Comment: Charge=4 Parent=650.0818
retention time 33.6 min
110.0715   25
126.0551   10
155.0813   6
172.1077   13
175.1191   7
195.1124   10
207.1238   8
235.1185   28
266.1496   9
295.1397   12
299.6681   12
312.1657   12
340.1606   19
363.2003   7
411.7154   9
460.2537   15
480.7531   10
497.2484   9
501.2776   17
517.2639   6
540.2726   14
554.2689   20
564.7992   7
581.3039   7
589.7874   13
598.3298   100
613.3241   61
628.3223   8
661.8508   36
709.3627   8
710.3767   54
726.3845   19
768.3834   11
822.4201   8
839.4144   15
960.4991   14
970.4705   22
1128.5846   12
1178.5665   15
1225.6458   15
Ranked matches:
1) GGPGAPHEGPLHAPPPPAPHQPPAASR, probability 90%
Share of listed intensity explained: 85%
Cleavages seen: 12 of 26
Neutral mass: 2596.298 Da
Order not shown by the fragments: G1-A5, P6-L11, P17-A18, P19-H20, P23-S26
Fragment ions:
110.0715   25 = immonium H
126.0551   10 = unknown
155.0813   6 = internal GP
172.1077   13 = unknown
175.1191   7 = y1
195.1124   10 = internal PP
207.1238   8 = internal PH-CO
235.1185   28 = internal PH
266.1496   9 = internal APP
295.1397   12 = unknown
299.6681   12 = y6++
312.1657   12 = a5
340.1606   19 = b5
363.2003   7 = internal APPP
411.7154   9 = unknown
460.2537   15 = internal PPPPA
480.7531   10 = y9++
497.2484   9 = unknown
501.2776   17 = y5
517.2639   6 = unknown
540.2726   14 = unknown
554.2689   20 = b12++
564.7992   7 = y11++
581.3039   7 = y6-NH3
589.7874   13 = b13++
598.3298   100 = y6
613.3241   61 = y12++
628.3223   8 = internal PPAPHQ
661.8508   36 = y13++
709.3627   8 = y7-NH3
710.3767   54 = y14++
726.3845   19 = y7
768.3834   11 = unknown
822.4201   8 = unknown
839.4144   15 = unknown
960.4991   14 = y9
970.4705   22 = b11
1128.5846   12 = y11
1178.5665   15 = b13
1225.6458   15 = y12

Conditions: The sample derives from Homo sapiens. Acquired with HCD fragmentation.